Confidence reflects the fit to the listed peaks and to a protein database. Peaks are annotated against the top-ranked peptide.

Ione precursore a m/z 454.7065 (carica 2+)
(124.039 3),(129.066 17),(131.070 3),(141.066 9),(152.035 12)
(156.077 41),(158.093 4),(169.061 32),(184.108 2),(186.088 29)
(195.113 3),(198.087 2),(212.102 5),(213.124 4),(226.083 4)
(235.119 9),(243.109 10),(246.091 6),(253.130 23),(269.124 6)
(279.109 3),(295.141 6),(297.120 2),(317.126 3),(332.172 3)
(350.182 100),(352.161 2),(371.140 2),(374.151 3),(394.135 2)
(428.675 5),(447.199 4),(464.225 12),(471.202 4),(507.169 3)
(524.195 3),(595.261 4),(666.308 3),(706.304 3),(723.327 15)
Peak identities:
- y3, 350.182
- y1, 156.077
- b2-NH3, 169.061
- b2, 186.088
- y2, 253.130
- int. GA, 129.066
- y7, 723.327
- y4, 464.225
- b3, 243.109
- y2-H2O, 235.119
- int. MN, 246.091
- int. NP, 212.102
- b3-NH3, 226.083
- y4-NH3, 447.199
- a2, 158.093
- y5, 595.261
- int. PP, 195.113
- y3-H2O, 332.172
- y7-NH3, 706.304
- y6, 666.308
- int. GAMN, 374.151
- int. AMN, 317.126
- int. NP-CO, 184.108
- b4-NH3, 297.120
Peptide call: GQGAMNPPH
Estimated probability: 0.99
PTMs: none; Monoisotopic mass: 907.3970 Da; Mass error: +1.6 ppm; Share of listed intensity explained: 83%; Protein's organism: Mus musculus; Order not fixed by the main ion series: G1-Q2

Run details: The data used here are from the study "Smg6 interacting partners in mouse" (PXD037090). Taxon: Mus musculus. The sample: material: testis lysate; treatment: immunoprecipitation with anti-SMG7. Proteolysis was carried out with trypsin. Data were collected with HCD fragmentation on LTQ Orbitrap Elite.